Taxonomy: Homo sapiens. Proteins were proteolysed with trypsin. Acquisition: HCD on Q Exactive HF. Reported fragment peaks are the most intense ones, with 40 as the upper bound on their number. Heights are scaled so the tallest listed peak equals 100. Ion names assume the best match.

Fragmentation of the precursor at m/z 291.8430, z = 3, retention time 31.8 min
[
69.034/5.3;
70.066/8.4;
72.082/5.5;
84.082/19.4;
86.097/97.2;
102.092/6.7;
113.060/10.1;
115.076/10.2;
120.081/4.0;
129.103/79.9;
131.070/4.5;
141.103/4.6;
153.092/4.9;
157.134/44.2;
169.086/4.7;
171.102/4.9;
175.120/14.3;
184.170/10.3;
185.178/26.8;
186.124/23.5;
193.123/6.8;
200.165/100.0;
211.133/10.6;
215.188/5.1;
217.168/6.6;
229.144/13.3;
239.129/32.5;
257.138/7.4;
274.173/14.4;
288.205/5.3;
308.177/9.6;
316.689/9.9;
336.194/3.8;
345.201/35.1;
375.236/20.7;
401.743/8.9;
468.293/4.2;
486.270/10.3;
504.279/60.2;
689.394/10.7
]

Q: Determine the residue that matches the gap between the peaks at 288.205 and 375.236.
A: The residue mass of serine (S) is 87.032, which matches the gap of 87.031.

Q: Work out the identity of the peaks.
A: y1+ 175.12; y2+ 288.21; y3+ 375.24; y4+ 504.28; y5++ 316.69; y6+ 689.39; y6++ 345.20; y7++ 401.74; y4-H2O+ 486.27; y5-NH3++ 308.18; y6-H2O++ 336.19; a2+ 157.13; internal-GK 186.12; immonium K-NH3 84.08; immonium L/I 86.10

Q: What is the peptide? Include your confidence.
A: ALGKESLR
Chance of being right: 0.99

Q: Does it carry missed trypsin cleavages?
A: The number of missed sites is 1: after K4.

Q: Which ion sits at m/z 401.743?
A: The peak at m/z 401.743 is assigned to y7++, which represents the last 7 residues (LGKESLR), charge 2+.

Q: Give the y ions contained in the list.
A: y1, y2, y3, y4, y5, y6 and y7.

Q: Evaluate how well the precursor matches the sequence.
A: The theoretical value, m/z 291.8433, yields a relative error of -0.9 ppm.